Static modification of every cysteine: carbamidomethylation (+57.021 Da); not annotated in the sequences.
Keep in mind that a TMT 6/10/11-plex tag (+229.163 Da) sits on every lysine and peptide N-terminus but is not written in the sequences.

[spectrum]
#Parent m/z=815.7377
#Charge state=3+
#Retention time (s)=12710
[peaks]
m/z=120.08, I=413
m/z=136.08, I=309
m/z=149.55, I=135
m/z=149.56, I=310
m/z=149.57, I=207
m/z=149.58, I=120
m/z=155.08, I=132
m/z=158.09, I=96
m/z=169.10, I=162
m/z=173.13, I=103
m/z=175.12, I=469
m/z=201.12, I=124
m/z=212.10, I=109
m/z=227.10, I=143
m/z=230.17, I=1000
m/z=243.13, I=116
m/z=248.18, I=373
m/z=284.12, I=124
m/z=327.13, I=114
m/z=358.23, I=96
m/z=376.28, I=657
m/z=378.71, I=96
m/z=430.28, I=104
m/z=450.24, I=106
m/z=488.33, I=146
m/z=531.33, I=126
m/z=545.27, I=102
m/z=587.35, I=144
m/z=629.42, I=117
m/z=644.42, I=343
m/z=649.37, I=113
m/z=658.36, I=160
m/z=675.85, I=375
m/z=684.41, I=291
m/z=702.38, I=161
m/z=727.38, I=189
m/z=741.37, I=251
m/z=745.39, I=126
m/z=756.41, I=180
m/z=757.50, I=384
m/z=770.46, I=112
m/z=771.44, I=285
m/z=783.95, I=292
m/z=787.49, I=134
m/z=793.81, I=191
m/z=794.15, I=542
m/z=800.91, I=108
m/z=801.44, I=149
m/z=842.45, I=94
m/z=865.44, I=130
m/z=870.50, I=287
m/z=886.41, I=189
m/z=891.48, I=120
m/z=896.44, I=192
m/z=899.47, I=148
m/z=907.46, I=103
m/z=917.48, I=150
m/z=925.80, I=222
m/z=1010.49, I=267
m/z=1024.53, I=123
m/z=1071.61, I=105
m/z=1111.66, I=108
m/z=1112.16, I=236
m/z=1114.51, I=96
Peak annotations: 120.08 = imm F | 136.08 = imm Y | 158.09 = y1-NH3 | 175.12 = y1 | 230.17 = cleaved tag | 545.27 = b3 | 658.36 = b4 | 727.38 = b5-H2O | 745.39 = b5 | 886.41 = y7 | 899.47 = b7-H2O | 917.48 = b7 | 1114.51 = y9
ID: AEDLSATVTDVVEGQEYSFR (90%)
Chemical formula: C103[13C]4H166N25[15N]O39
Calculated monoisotopic mass: 2444.1910 Da
Error: +0.1 ppm
Matched intensity: 26%
Bond coverage: 7 of 19
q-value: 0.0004
Observed mass: 2444.191 Da

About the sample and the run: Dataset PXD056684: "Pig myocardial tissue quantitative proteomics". The sample material stems from Sus scrofa domesticus. The digestion used trypsin. Acquisition details: instrument Orbitrap Fusion, fragmentation HCD.